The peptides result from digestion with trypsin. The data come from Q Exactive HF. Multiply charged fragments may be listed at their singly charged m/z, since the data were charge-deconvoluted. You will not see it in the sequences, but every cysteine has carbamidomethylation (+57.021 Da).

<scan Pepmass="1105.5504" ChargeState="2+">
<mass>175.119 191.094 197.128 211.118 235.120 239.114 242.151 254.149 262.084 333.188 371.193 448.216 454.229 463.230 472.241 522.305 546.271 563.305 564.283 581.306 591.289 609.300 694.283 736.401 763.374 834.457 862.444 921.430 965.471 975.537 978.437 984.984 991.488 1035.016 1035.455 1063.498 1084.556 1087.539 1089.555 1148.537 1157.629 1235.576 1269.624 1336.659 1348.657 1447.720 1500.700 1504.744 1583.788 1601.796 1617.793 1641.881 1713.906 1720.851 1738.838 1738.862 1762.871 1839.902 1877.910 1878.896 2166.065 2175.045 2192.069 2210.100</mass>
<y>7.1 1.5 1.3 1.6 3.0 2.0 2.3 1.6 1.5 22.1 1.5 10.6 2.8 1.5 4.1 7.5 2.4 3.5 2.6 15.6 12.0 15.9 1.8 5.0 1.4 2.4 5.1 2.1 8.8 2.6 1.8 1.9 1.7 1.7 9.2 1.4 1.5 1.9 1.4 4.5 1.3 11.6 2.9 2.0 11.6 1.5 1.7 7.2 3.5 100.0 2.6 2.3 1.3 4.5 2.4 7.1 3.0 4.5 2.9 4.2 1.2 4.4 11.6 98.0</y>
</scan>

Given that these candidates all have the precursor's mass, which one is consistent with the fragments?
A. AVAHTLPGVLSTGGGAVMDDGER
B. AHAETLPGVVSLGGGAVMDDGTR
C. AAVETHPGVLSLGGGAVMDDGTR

C, i.e. AAVETHPGVLSLGGGAVMDDGTR. In terms of matched b and y ions, the counts are 3 for A, 11 for B and 24 for C.

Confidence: 99%
Assigned peaks:
  175.119 y1
  211.118 internal TH-CO
  235.120 internal HP
  239.114 internal TH
  242.151 b3
  254.149 internal PGV
  333.188 y3
  371.193 b4
  448.216 y4
  454.229 b5-H2O
  472.241 b5
  581.306 a6
  591.289 b6-H2O
  609.300 b6
  694.283 y6
  763.374 b8
  862.444 b9
  975.537 b10
  978.437 y10
  984.984 y20++
  1035.455 y11
  1148.537 y12
  1157.629 b12-H2O
  1235.576 y13
  1348.657 y14
  1447.720 y15
  1504.744 y16
  1583.788 y17-H2O
  1601.796 y17
  1720.851 y18-H2O
  1738.862 y18
  1762.871 b19
  1839.902 y19
  1877.910 b20
  2210.100 p